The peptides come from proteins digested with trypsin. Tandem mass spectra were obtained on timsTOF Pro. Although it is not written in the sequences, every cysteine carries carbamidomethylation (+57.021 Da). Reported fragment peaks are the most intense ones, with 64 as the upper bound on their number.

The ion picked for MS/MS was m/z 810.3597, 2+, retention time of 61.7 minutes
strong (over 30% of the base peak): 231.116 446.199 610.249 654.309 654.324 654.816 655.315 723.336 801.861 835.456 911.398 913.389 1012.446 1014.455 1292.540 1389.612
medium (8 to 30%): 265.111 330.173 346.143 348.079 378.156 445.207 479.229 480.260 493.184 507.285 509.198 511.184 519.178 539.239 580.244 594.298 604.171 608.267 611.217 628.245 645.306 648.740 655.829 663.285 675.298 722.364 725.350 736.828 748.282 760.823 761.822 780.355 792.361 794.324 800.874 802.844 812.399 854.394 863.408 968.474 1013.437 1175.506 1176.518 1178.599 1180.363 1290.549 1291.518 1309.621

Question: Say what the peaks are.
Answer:
ion	m/z
y3	480.260
y4	594.298
y5	723.336
y6	854.394
y7	911.398
y8	1012.446
y9	1175.506
y10	1290.549
y11	1389.612
y12 2+	760.823
b2	231.116
b4	445.207
b5	608.267
precursor-NH3 2+	801.861
MVD internal	346.143
MVDY internal	509.198
y9 iso1	1176.518

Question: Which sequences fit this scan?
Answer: VMVDYTGMENFWK
Confidence: confident, 99%

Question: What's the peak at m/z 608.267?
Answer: At m/z 608.267: b5, corresponding to the first 5 residues (VMVDY), charge 1+.

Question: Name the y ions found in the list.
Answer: y3, y4, y5, y6, y7, y8, y9, y10, y11 and y12.

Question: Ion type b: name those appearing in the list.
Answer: b2, b4 and b5.

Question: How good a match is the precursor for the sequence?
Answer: The theoretical value, m/z 810.3653, yields a relative error of -6.9 ppm.